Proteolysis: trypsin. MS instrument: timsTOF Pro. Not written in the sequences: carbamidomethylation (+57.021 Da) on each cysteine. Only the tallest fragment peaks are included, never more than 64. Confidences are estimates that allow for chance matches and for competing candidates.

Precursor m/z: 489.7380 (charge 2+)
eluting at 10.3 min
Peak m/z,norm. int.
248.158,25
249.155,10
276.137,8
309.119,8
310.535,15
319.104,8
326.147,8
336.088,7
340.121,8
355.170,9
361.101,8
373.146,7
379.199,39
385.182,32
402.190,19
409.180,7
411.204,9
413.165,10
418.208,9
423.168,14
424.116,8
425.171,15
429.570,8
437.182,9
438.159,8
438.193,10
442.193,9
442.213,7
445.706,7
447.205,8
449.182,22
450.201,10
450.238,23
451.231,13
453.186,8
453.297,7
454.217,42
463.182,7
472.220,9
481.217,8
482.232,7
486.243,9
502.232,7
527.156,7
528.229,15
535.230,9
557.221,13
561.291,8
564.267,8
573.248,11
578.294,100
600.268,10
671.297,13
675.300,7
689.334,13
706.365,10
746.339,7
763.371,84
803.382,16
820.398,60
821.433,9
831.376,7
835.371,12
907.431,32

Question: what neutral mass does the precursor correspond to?
From (m/z − 1.00728) × 2 we get 977.461 Da.

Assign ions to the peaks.
248.158: y(2)
379.199: y(3)
385.182: internal-GQQA
402.190: y(8)-NH3²⁺
445.706: y(9)-NH3²⁺
450.238: y(4)
454.217: y(9)²⁺
481.217: precursor-NH3²⁺
578.294: y(5)
600.268: b(7)
689.334: y(6)-NH3
706.365: y(6)
746.339: y(7)-NH3
763.371: y(7)
803.382: y(8)-NH3
820.398: y(8)
907.431: y(9)

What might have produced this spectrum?
* ASGGQQAMTK (99%)

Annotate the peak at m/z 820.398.
Assignment for m/z 820.398: y(8), i.e. the last 8 residues (GGQQAMTK), charge 1+.

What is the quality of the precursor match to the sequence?
Theory gives m/z 489.7373; the error is then +1.4 ppm.

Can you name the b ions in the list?
b7.

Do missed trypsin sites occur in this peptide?
None present.